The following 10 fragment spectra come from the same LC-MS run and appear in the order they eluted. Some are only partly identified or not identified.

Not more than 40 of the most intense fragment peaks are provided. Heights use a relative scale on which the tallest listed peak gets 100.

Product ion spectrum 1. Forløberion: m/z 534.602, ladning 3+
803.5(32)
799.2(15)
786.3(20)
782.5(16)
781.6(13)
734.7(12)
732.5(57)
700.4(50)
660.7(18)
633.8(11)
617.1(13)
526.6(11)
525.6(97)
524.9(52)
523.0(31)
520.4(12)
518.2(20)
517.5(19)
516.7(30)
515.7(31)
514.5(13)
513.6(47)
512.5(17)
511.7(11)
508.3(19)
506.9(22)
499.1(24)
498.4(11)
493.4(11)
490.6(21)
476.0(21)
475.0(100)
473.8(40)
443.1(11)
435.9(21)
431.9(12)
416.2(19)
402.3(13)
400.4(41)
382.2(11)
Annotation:
b7²⁺ 400.4
y7²⁺ 402.3
b8²⁺ 435.9
y9²⁺ 515.7
b6 700.4
y6 732.5
y7 803.5
Peptide candidates: {"LSNEQQVANQQQSK": "90%"}
Modifications: none; Theoretical neutral mass: 1600.7805 Da; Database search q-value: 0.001; Taxon: Acetobacterium wieringae; Residues whose order the peaks leave open: L1-Q5, N9-K14

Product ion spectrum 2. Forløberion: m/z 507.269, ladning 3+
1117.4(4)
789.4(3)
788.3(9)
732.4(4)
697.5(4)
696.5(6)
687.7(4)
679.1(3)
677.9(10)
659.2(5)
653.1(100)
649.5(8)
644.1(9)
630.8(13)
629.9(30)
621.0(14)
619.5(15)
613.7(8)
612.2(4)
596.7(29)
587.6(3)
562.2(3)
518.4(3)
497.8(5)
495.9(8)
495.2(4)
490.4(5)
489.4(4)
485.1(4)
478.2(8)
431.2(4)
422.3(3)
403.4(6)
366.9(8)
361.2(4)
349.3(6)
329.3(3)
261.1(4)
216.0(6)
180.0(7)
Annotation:
b2 216.0
b3 329.3
y6²⁺ 366.9
y7-H2O²⁺ 422.3
y7²⁺ 431.2
y8²⁺ 495.9
y4 518.4
y10²⁺ 596.7
y5 619.5
y11-H2O²⁺ or y11-NH3²⁺ 644.1
y11²⁺ 653.1
b6 659.2
y6 732.4
b7 788.3
b7 iso1 789.4
b10 1117.4
Peptide candidates: {"SKINSEELTDKQK": "99%"}
Modifications: none; Theoretical neutral mass: 1518.7890 Da; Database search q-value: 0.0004; Taxon: Acetobacterium wieringae; Residues whose order the peaks leave open: S1-K2, N4-S5, K11-K13

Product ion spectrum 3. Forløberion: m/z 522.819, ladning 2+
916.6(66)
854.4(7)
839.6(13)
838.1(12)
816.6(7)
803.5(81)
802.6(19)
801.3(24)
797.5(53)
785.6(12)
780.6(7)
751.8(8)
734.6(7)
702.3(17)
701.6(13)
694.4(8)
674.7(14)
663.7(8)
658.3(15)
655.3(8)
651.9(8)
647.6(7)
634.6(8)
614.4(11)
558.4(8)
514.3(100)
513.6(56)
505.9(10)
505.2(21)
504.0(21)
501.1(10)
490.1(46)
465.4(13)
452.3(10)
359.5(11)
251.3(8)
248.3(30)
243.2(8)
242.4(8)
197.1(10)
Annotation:
b2 242.4
y2 248.3
y4 490.1
parent-H2O²⁺ 514.3
y6 674.7
b7-NH3 780.6
y7-H2O 785.6
b7 797.5
y7 803.5
y8 916.6
Peptide candidates: {"KIEALLETK": "98%"}
Modifications: none; Theoretical neutral mass: 1043.6227 Da; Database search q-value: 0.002; Residues whose order the peaks leave open: A4-L5, L6-E7, T8-K9

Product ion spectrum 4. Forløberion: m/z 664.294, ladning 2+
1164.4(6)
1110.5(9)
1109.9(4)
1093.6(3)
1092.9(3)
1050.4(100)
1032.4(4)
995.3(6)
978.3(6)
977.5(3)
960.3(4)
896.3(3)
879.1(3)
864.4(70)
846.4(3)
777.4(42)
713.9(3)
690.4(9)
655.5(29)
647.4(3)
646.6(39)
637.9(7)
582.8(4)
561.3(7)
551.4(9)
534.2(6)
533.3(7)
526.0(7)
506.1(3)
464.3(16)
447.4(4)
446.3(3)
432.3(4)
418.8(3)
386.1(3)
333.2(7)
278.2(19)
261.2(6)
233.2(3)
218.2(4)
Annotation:
y2 218.2
b2-NH3 261.2
b2 278.2
y3 333.2
y4 432.3
b3-H2O 446.3
b3-NH3 447.4
b3 464.3
y9²⁺ 526.0
b4-H2O 533.3
b4 551.4
y5 561.3
y10²⁺ 582.8
parent-H2O²⁺ 655.5
y6 690.4
y7 777.4
y8-H2O 846.4
y8 864.4
b7 896.3
b8-H2O 977.5
b8-NH3 978.3
b8 995.3
y9-H2O 1032.4
y9 1050.4
b9-NH3 1093.6
b9 1110.5
Peptide candidates: {"YNWSSEEVDAK": "99%"}
Modifications: none; Theoretical neutral mass: 1326.5728 Da; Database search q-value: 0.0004; Taxon: Anaerotignum neopropionicum; Residues whose order the peaks leave open: A10-K11

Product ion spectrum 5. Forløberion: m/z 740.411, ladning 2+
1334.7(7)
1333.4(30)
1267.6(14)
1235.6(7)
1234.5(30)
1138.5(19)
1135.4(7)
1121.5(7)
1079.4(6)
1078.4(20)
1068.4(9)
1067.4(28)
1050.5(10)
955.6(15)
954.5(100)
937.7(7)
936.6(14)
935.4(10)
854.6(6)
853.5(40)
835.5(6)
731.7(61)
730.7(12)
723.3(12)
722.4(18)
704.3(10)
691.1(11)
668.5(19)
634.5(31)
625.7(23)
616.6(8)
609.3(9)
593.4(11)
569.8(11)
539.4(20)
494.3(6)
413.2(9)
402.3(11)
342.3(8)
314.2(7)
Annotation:
a3 314.2
b3 342.3
y4 402.3
b4 413.2
y5 539.4
y11²⁺ 569.8
b6-H2O 609.3
y12²⁺ 634.5
y6 668.5
y13²⁺ 691.1
y7-NH3 722.4
parent-H2O²⁺ 731.7
y8-H2O 835.5
y8 853.5
y8 iso1 854.6
y9-H2O 936.6
y9-H2O iso1 937.7
y9 954.5
y9 iso1 955.6
y10-NH3 or a10 1050.5
y10 1067.4
y10 iso1 1068.4
b10 1078.4
b10 iso1 1079.4
y11-NH3 1121.5
b11 1135.4
y11 1138.5
b12 1234.5
b12 iso1 1235.6
y12 1267.6
b13 1333.4
Peptide candidates: {"VLEALTNAEHGVVK": "99%"}
Modifications: none; Theoretical neutral mass: 1478.8093 Da; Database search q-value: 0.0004; Taxon: Anaerotignum neopropionicum; Residues whose order the peaks leave open: N7-A8

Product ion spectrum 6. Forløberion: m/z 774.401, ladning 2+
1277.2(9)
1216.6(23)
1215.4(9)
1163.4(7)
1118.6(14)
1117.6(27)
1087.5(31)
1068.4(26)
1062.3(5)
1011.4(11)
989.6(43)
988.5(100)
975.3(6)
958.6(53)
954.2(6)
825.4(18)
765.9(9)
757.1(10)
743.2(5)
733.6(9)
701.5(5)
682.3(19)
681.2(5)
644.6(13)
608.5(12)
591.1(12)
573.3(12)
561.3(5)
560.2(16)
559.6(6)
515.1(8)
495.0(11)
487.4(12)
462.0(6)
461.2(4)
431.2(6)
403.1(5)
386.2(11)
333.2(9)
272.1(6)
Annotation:
b4 431.2
y9²⁺ 495.0
b5 560.2
b5 iso1 561.3
y5 573.3
y12²⁺ 644.6
y9 988.5
y9 iso1 989.6
y10 1117.6
y10 iso1 1118.6
y11 1216.6
Peptide candidates: {"FIAVEPASC(+57.02)PSLTR": "90%"}
Modifications: carbamidomethylation on C9; Theoretical neutral mass: 1546.7814 Da; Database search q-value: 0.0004; Taxon: Anaerotignum neopropionicum; Residues whose order the peaks leave open: F1-I2, P6-C9, P10-R14

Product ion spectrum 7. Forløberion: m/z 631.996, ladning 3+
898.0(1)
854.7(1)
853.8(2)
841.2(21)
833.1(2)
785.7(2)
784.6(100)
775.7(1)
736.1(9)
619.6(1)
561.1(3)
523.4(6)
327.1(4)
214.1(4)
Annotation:
b2 214.1
b3 327.1
y14³⁺ 523.4
y15³⁺ 561.1
y13²⁺ 736.1
y14²⁺ 784.6
y15²⁺ 841.2
Peptide candidates: {"VNIPPVLHMGSC(+57.02)VDISR": "90%"}
Modifications: carbamidomethylation on C12; Theoretical neutral mass: 1892.9601 Da; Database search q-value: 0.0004; Residues whose order the peaks leave open: V1-N2, P5-R17

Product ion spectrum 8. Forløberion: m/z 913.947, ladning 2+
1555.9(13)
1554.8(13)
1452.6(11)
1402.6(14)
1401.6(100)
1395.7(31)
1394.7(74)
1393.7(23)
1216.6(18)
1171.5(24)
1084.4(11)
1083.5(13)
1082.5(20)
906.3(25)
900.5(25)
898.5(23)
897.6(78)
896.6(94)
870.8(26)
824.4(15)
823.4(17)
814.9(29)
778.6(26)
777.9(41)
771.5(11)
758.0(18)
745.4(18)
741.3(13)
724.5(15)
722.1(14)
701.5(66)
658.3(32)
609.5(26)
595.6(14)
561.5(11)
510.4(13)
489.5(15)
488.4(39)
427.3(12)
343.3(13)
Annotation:
y5 595.6
b6 745.4
y14²⁺ 777.9
y10 1082.5
y10 iso1 1083.5
y13 1393.7
Peptide candidates: {"LC(+57.02)C(+57.02)PTLEMVGATALYK": "90%"}
Modifications: carbamidomethylation on C2 and carbamidomethylation on C3; Theoretical neutral mass: 1825.8776 Da; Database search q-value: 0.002; Taxon: Anaerotignum neopropionicum; Residues whose order the peaks leave open: L1-C2, P4-L6, E7-A11, T12-K16

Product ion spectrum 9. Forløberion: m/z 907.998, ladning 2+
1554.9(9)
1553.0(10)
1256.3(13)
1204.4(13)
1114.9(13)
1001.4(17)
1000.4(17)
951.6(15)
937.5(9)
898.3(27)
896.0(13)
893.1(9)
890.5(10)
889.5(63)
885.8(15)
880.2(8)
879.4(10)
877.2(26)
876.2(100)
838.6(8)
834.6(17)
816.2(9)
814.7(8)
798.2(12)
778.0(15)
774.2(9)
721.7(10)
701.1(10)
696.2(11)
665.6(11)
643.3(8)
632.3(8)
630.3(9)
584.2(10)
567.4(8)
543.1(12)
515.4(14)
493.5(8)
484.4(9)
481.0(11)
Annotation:
b7 630.3
b8 701.1
y9 1001.4
y12 1256.3
Peptide candidates: {"IATTTAAALNQIVDDVAK": "90%"}
Modifications: none; Theoretical neutral mass: 1813.9785 Da; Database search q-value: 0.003; Residues whose order the peaks leave open: I1-A6, N10-K18

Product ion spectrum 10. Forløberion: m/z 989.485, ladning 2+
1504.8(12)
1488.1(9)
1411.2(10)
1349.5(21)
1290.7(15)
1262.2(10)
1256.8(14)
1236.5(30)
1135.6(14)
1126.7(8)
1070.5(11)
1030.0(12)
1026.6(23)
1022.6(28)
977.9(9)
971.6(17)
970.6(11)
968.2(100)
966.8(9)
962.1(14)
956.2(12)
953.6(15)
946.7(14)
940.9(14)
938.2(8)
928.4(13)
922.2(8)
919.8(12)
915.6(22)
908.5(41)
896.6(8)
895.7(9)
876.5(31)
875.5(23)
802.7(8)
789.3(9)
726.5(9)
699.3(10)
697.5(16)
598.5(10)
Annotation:
y8 908.5
b9 956.2
y9 1022.6
b10 1070.5
y11 1236.5
y12 1349.5
Peptide candidates: {"NSQEGILDVNPDGFGFLR": "60%"}

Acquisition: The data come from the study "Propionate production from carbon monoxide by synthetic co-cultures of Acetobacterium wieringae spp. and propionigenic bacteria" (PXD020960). Organisms in this study: Acetobacterium wieringae and Anaerotignum neopropionicum DSM 3847. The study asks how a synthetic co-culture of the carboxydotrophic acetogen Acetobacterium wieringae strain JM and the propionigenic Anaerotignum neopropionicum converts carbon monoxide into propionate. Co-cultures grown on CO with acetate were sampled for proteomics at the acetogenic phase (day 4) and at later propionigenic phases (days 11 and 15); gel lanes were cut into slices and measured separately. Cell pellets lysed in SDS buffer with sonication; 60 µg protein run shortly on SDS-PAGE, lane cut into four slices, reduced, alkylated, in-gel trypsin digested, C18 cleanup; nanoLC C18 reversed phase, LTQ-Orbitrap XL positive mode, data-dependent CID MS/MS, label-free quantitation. Conditions of this sample: strain: Acetobacterium wieringae strain JM + Anaerotignum neopropionicum DSM 3847; material: cell pellet; treatment: carbon monoxide with 20 mM acetate; medium: basal medium with 1 mM formate, 0.1 g/L yeast extract, 20 mM acetate, CO/N2/CO2 (50:30:20) headspace; time: day 4; extract: SDS lysate, in-gel trypsin digest; fraction: gel slice 2. The proteins had been digested by trypsin. Method used for fragmentation: CID. The fragment scans are low resolution (about ±0.5 m/z).